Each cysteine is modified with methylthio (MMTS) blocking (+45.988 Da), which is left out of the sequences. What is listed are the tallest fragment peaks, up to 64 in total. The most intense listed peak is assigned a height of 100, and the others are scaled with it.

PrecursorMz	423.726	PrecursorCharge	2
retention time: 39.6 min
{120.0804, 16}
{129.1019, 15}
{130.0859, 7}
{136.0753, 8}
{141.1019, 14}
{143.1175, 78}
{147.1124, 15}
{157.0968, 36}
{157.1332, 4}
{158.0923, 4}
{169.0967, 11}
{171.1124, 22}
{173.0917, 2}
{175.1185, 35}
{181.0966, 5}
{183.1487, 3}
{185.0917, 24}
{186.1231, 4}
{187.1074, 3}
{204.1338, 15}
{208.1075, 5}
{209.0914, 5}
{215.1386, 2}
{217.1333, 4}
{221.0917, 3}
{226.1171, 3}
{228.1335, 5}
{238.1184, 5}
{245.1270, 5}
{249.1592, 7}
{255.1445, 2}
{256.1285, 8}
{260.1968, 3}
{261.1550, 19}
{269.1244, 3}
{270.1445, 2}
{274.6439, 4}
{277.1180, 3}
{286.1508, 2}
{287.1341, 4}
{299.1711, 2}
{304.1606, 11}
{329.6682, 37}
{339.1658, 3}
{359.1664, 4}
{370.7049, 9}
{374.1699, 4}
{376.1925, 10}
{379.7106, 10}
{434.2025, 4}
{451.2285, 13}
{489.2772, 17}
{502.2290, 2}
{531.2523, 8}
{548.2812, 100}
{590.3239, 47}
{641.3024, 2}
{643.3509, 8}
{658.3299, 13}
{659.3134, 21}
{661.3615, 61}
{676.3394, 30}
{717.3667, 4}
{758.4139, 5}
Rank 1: AVQPFER - 98%
PTMs: none
Formula: C38H59N11O11
Calculated monoisotopic mass: 845.4396 Da
Intensity explained: 51%
Bond coverage: 5 of 6
Neutral mass: 845.437 Da
Assignments: imm F (120.08); a2+ (143.12); y1-NH3+ (158.09); b2+ (171.11); y1+ (175.12); int. PF-CO (217.13); int. QP (226.12); int. VQ (228.13); int. PF (245.13); y4++ (274.64); int. FE (277.12); y2-H2O+ (286.15); y2-NH3+ (287.13); b3+ (299.17); y2+ (304.16); y5-H2O++ (329.67); int. PFE (374.17); y3-NH3+ (434.20); y3+ (451.23); int. QPFE (502.23); y4-NH3+ (531.25); y4+ (548.28); y5-H2O+ (658.33); y5-NH3+ (659.31); y5+ (676.34)

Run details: This one is from Marchantia polymorpha. The proteins were cleaved with trypsin. Acquired on Orbitrap Exploris 480 with HCD.